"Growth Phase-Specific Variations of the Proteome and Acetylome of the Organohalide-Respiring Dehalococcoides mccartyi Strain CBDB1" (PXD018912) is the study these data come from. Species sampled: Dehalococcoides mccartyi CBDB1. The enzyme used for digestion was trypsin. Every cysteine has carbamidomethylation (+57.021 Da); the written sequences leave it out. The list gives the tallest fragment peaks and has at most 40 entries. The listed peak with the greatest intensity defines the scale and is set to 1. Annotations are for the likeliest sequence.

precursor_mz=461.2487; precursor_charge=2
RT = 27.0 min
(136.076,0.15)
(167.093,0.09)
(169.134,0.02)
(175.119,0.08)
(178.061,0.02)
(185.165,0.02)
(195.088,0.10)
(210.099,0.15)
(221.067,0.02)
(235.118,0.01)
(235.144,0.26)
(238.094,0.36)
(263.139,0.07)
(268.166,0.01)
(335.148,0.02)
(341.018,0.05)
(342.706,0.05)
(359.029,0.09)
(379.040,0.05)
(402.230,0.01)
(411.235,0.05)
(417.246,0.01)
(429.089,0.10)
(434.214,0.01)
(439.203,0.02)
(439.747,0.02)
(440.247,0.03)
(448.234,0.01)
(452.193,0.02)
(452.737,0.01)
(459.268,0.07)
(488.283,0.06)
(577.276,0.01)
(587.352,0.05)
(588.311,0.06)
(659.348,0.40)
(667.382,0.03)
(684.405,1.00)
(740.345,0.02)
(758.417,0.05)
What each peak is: 175.119 = y1+ +R; 417.246 = y3+ +LE; 488.283 = y4+ +A; 587.352 = y5+ +V; 684.405 = y6+ +P; 342.706 = y6++; 411.235 = y7++ +H; 238.094 = b2+ +(+43.01)-GH; 335.148 = b3+ +P; 434.214 = b4+ +V; 667.382 = y6-NH3+; 402.230 = y7-H2O++; 210.099 = a2+; 452.737 = prec-NH3++; 235.118 = internal HP; 268.166 = internal PVA
Assignment: (+43.01)-GHPVALER
Probability: 0.80
Also possible: other - 0.20
Observed mass: 920.483 Da